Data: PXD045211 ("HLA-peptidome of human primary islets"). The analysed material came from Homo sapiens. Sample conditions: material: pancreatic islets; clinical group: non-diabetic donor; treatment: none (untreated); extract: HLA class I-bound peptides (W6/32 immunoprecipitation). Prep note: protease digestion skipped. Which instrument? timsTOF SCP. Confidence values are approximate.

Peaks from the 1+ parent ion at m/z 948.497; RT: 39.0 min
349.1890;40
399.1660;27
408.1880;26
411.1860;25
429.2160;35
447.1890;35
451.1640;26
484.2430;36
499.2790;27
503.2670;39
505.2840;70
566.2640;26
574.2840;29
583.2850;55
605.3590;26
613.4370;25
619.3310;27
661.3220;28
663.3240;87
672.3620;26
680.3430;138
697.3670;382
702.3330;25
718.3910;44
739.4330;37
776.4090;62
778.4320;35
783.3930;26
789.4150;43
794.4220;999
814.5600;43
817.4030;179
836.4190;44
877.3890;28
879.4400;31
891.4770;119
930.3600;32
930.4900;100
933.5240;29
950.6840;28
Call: GPPPPSFHL - firm, 99%
Modifications: none
Elemental formula: C46H65N11O11
Monoisotopic mass: 947.4865 Da
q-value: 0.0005
Protein match: Matrin-3 (MATR3, P43243)
Organism: Homo sapiens
Stretches of unproven order: S6-F7
Fragment annotation: 503.2670 y4; 697.3670 y6 +PP; 794.4220 y7 +P; 891.4770 y8 +P; 349.1890 b4; 680.3430 b7 +PSF; 817.4030 b8 +H; 776.4090 y7-H2O; 789.4150 a8; 930.4900 precursor-H2O; 429.2160 internal-PPSF; 663.3240 internal-PPPSFH